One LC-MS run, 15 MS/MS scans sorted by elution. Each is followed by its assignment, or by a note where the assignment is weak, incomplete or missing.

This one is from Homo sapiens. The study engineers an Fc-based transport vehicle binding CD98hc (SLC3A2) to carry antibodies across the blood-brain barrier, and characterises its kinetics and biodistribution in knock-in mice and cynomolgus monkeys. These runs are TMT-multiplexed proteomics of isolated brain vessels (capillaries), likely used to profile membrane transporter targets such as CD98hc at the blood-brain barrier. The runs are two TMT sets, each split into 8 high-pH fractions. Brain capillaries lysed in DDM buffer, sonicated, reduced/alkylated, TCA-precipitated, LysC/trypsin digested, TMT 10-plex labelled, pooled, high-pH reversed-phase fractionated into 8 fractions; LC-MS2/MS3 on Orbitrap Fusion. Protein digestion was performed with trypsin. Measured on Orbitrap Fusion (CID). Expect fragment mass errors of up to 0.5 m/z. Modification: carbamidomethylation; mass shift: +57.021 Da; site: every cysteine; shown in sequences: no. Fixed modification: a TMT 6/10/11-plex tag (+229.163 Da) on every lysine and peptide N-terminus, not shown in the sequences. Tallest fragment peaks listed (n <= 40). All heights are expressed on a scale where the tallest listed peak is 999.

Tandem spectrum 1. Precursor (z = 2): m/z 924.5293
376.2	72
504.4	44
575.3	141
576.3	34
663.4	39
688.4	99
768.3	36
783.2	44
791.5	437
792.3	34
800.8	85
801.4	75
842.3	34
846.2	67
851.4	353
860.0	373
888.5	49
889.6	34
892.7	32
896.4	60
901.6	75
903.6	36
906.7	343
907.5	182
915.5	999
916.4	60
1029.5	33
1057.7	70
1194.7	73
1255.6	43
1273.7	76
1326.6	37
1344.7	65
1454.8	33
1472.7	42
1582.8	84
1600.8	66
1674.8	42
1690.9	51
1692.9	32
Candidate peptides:
  EHGTHQQLLAQK 99%
Annotation:
y1: 376.2
y2: 504.4
y3: 575.3
y4: 688.4
y5: 801.4
y7: 1057.7
y8: 1194.7
b5: 791.5
b9: 1273.7
b10: 1344.7
b11: 1472.7
b7-H2O: 1029.5
b9-H2O: 1255.6
b10-H2O: 1326.6
b11-H2O: 1454.8
parent-H2O++: 915.5
y3 isotope: 576.3
b5 isotope: 792.3

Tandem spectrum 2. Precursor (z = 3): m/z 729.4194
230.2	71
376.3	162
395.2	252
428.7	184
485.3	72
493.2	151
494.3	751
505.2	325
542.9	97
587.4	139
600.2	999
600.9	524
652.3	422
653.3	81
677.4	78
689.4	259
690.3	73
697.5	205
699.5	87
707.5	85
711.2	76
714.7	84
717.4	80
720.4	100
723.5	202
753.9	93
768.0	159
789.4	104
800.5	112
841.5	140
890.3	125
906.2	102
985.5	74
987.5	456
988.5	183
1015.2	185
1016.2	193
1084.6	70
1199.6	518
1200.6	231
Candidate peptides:
  KPATEVDPTHFEK 99%
Annotation:
y1: 376.3
y2: 505.2
y3: 652.3
y4: 789.4
y6: 987.5
y6++: 494.3
y12++: 800.5
b1: 587.4
b4++: 428.7
b5: 985.5
b5++: 493.2
b6: 1084.6
b7: 1199.6
b7++: 600.2
b9++: 699.5
b10++: 768.0
b11++: 841.5
b12++: 906.2
y6-H2O++: 485.3
y10-H2O++: 707.5
y4++ or y8-H2O+++: 395.2
b6++ or y7-H2O++: 542.9
parent-H2O+++: 723.5
y3 isotope: 653.3
y6 isotope: 988.5
b7 isotope: 1200.6

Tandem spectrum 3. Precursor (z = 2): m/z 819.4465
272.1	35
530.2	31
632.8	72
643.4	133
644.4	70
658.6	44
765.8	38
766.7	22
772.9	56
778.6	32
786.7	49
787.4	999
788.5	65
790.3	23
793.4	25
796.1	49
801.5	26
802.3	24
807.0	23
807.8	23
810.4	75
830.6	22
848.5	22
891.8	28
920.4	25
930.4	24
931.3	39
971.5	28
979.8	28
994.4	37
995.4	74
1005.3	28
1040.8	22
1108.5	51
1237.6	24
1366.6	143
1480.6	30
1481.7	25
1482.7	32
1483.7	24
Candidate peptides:
  GSGVHGGLMVLEPR 90%
Annotation:
y2: 272.1
y9: 971.5
y10: 1108.5
y12++: 632.8
b4: 530.2
b11: 1237.6
b12: 1366.6
parent-H2O++: 810.4

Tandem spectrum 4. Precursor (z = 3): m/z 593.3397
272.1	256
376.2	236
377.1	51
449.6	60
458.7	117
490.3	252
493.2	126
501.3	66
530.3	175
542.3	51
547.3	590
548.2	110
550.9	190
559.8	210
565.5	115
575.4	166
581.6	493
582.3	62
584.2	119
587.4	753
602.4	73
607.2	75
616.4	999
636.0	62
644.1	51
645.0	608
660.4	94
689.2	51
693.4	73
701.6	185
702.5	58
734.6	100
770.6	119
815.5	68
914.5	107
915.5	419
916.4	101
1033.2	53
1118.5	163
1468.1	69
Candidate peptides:
  ATVTVNTSDLGNK 99%
Annotation:
y1: 376.2
y2: 490.3
y3: 547.3
y4: 660.4
y11++: 689.2
b3: 501.3
b4: 602.4
b6: 815.5
b7++: 458.7
b9: 1118.5
b9++: 559.8
b10++: 616.4
b11++: 645.0
b7-H2O++: 449.6
b8-H2O++: 493.2
b9-H2O++: 550.9
b10-H2O++: 607.2
b11-H2O++: 636.0
y3-NH3 or y8-H2O++: 530.3
b12++ or b5: 701.6
parent-H2O+++: 587.4
y1 isotope: 377.1
y3 isotope: 548.2

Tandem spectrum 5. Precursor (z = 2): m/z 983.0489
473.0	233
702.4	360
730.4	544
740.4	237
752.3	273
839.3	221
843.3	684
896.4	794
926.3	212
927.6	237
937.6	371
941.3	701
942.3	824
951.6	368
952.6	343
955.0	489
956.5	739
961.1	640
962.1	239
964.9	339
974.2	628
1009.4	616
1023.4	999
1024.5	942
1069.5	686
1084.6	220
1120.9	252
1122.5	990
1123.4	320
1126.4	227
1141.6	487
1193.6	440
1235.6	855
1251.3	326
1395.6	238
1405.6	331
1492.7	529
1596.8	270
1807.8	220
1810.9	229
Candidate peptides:
  NESGIILLGSGGTPAPPR 99%
Annotation:
y8: 752.3
y9: 839.3
y10: 896.4
y11: 1009.4
y12: 1122.5
y13: 1235.6
y15: 1405.6
y16: 1492.7
b2: 473.0
b5: 730.4
b6: 843.3
b7: 956.5
b8: 1069.5
b9: 1126.4
b15: 1596.8
parent-H2O++: 974.2
y12 isotope: 1123.4

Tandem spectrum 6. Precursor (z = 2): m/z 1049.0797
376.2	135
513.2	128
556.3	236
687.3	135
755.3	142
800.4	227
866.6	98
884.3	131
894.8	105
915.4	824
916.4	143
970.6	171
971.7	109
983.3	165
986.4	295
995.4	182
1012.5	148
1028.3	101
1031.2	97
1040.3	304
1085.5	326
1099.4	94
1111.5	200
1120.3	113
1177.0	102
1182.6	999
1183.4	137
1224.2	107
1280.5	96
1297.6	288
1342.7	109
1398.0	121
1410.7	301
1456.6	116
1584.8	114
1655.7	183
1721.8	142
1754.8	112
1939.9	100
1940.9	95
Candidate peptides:
  LVNMLDAVQENQHK 99%
Annotation:
y1: 376.2
y2: 513.2
y4: 755.3
y5: 884.3
y6: 1012.5
y7: 1111.5
y8: 1182.6
y9: 1297.6
y10: 1410.7
y12: 1655.7
y13: 1754.8
b3: 556.3
b4: 687.3
b5: 800.4
b6: 915.4
b7: 986.4
b8: 1085.5
b10: 1342.7
b11: 1456.6
b12: 1584.8
b13: 1721.8
y6-NH3: 995.4
y9-NH3: 1280.5
parent-H2O++: 1040.3
b6 isotope: 916.4

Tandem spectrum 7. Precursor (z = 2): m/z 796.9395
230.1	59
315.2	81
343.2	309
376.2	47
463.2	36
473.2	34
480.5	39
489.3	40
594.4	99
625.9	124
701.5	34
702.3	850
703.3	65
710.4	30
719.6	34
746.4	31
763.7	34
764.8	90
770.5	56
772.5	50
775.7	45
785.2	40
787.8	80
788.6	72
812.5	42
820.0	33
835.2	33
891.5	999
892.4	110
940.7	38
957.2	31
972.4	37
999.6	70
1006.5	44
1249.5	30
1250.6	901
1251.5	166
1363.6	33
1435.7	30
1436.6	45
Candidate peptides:
  IPFDPAEMSK 99%
Annotation:
y1: 376.2
y2: 463.2
y3: 594.4
y6: 891.5
y7: 1006.5
y9: 1250.6
y9++: 625.9
b1: 343.2
b4: 702.3
b7: 999.6
a1: 315.2
parent-H2O++: 787.8
b4 isotope: 703.3
y6 isotope: 892.4
y9 isotope: 1251.5

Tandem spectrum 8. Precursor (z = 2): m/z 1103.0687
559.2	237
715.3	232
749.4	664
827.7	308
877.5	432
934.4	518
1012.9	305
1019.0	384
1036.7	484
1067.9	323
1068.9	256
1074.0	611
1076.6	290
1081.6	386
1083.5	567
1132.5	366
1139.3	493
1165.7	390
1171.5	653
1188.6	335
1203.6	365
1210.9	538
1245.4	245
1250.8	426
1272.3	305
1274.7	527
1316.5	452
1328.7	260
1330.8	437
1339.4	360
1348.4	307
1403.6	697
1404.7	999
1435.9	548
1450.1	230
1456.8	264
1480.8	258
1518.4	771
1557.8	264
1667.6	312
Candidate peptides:
  MLCDQYYLSSPELK 99%
Annotation:
y4: 715.3
y8: 1165.7
y9: 1328.7
y10: 1456.8
b4: 749.4
b5: 877.5
b7: 1203.6
b8: 1316.5
b9: 1403.6

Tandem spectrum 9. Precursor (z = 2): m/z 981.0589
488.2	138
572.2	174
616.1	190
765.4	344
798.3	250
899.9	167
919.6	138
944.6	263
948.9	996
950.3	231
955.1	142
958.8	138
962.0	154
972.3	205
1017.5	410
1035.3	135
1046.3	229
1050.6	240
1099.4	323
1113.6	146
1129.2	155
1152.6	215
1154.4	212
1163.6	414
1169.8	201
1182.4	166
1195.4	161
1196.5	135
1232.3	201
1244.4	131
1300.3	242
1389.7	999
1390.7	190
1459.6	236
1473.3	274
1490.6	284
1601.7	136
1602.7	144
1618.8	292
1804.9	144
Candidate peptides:
  IQTPELGEVFQNK 99%
Annotation:
y4: 765.4
y7: 1050.6
y8: 1163.6
y10: 1389.7
y11: 1490.6
y12: 1618.8
b3: 572.2
b5: 798.3
y6-H2O++: 488.2
y12-NH3: 1601.7
parent-H2O++: 972.3
y10 isotope: 1390.7
y12-NH3 isotope: 1602.7

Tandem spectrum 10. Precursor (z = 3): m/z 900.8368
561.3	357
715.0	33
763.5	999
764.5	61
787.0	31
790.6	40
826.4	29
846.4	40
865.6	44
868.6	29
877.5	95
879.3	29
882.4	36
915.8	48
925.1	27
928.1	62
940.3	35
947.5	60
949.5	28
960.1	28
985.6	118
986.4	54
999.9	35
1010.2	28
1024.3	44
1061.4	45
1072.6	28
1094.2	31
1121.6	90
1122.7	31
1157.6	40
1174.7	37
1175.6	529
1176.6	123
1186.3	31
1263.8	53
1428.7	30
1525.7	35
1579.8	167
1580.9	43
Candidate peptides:
  VPPPPETPMPPPLPPTPDQVIVR 90%
Annotation:
y7: 826.4
y10: 1121.6
y10++: 561.3
y13: 1428.7
y13++: 715.0
y14: 1525.7
y14++: 763.5
y16++: 877.5
y17++: 928.1
b6: 846.4
b7: 947.5
b9: 1175.6
b13: 1579.8
b13++: 790.6
b22++: 1263.8
y16-H2O++: 868.6
y10 isotope: 1122.7
b9 isotope: 1176.6
b13 isotope: 1580.9

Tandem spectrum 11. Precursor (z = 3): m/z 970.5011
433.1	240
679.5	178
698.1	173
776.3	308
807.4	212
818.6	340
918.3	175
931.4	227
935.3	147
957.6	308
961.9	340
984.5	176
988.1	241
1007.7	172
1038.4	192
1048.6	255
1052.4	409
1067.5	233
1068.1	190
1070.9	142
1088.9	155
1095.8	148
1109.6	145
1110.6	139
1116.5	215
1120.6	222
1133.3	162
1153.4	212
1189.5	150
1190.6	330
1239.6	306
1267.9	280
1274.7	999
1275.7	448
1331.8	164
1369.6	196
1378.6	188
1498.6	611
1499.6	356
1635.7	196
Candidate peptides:
  NFIGDYIGMEEHPELQQFVGK 99%
Annotation:
y2: 433.1
y4: 679.5
y5: 807.4
y6: 935.3
y7: 1048.6
y9: 1274.7
y16++: 1067.5
y18++: 1153.4
b5: 776.3
b8: 1109.6
b10: 1369.6
b11: 1498.6
b12: 1635.7
b12++: 818.6
b14++: 931.4
b15++: 988.1
b18++: 1189.5
b19++: 1239.6
b20++: 1267.9
b16++ or b7: 1052.4
y9 isotope: 1275.7
b11 isotope: 1499.6

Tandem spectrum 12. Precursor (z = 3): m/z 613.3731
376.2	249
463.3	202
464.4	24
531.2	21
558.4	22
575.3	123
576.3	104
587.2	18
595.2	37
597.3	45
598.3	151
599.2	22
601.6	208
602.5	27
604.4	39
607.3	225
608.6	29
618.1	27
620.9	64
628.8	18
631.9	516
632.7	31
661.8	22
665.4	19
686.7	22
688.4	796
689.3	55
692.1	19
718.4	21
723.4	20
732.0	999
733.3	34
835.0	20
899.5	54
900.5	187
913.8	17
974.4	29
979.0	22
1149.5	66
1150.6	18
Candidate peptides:
  GPLTPPLDEILSK 90%
Annotation:
y1: 376.2
y2: 463.3
y3: 576.3
y9++: 620.9
b4: 598.3
b9: 1149.5
b9++: 575.3
b10++: 631.9
b11++: 688.4
b12++: 732.0
y3-H2O: 558.4
parent-H2O+++: 607.3
y2 isotope: 464.4
b4 isotope: 599.2
b9 isotope: 1150.6

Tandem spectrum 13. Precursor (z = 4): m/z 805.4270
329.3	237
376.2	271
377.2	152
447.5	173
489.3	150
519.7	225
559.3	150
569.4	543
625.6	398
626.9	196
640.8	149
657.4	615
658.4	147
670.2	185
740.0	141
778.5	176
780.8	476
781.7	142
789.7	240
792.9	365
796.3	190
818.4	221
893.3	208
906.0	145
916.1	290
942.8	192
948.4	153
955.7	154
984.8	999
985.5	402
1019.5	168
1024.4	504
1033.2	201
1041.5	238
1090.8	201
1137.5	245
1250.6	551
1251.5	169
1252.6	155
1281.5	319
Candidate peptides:
  TEFTQGMILPTMNGESVDPVGQPALK 90%
Annotation:
y1: 376.2
y2: 489.3
y4: 657.4
y4++: 329.3
y8++: 519.7
y10++: 626.9
y17++: 984.8
y18++: 1041.5
b6: 893.3
b7: 1024.4
b8: 1137.5
b8++: 569.4
b9: 1250.6
b22++: 1281.5
b5-H2O: 818.4
y4 isotope: 658.4
b9 isotope: 1251.5

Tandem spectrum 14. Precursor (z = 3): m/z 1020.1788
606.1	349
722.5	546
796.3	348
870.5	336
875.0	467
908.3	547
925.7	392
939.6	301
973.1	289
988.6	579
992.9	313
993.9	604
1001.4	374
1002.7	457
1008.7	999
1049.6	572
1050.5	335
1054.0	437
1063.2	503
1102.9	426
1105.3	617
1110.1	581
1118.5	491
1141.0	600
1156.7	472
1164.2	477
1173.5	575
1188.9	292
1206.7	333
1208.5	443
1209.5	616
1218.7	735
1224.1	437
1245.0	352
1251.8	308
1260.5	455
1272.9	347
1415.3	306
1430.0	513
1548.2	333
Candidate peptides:
  TDSEDNPQTLLFSATCPQWVYK 60%
  none of these 40%
Annotation:
y6: 1049.6
y7: 1209.5
b7: 988.6
b11++: 722.5
b12++: 796.3
b14++: 875.0
b15++: 925.7
b17++: 1054.0
b18++: 1118.5
b20++: 1260.5
b20-H2O++: 1251.8
y6 isotope: 1050.5

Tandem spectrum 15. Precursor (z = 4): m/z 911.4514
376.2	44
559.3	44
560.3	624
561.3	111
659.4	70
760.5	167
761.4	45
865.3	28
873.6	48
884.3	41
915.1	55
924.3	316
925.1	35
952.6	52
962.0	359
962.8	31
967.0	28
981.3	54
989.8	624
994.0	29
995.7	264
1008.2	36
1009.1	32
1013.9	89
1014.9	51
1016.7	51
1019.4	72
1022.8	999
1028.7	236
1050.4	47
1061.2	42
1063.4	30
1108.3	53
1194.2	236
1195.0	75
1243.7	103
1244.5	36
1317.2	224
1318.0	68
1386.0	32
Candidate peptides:
  SPQETYDVYCYVDHLDGDVFHLTVPSK 90%
Annotation:
y1: 376.2
y3: 560.3
y4: 659.4
y5: 760.5
y6: 873.6
b14++: 994.0
b16++: 1108.3
b18++: 1194.2
b19++: 1243.7
b20++: 1317.2
b21+++: 924.3
b22+++: 962.0
y16-H2O++ or b23+++: 995.7
b24+++ or y24-H2O+++: 1028.7
y3 isotope: 561.3
y5 isotope: 761.4